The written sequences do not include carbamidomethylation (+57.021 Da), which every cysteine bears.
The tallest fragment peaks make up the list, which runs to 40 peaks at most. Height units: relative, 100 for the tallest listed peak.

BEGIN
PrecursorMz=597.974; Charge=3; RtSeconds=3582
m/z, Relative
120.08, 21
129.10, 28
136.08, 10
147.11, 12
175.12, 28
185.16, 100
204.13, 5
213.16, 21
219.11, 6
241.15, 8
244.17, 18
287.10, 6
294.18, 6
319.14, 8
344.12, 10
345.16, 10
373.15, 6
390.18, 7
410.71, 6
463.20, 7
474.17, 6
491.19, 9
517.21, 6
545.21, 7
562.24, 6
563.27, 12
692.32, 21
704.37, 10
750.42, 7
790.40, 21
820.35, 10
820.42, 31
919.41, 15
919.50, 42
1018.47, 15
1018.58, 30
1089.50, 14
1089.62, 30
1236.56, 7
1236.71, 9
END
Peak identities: 175.12 [y1 +R], 563.27 [y4 +CID], 410.71 [y6^2+ +KE], 213.16 [b2 +VI], 185.16 [a2], 287.10 [int(DGN)], 319.14 [int(GNF)], 344.12 [int(GDGN)], 390.18 [int(GNFA)], 120.08 [immonium F]
Call: VIGDGNFAVVKECIDR
Confidence: 90%
Formula: C77H126N22O25S
Intensity explained: 35%
Protein match: Serine/threonine-protein kinase DCLK2 (DCLK2, Q8N568)
Residues: 399-414
Order taken from the database: V1-I2, G3-V10, K11-E12, C13-D15

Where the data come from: This sample is of Homo sapiens origin. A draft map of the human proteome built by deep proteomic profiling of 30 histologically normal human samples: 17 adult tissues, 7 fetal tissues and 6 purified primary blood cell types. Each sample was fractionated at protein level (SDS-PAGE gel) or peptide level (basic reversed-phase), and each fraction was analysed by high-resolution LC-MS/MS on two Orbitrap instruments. The sample: clinical group: histologically normal; time: adult; material: frontal cortex; extract: basic reversed-phase peptide fractionation; method: basic reversed-phase fractionation, LTQ Orbitrap Elite; fraction: 15. The enzyme used for digestion was trypsin. Note that fragmentation was by HCD.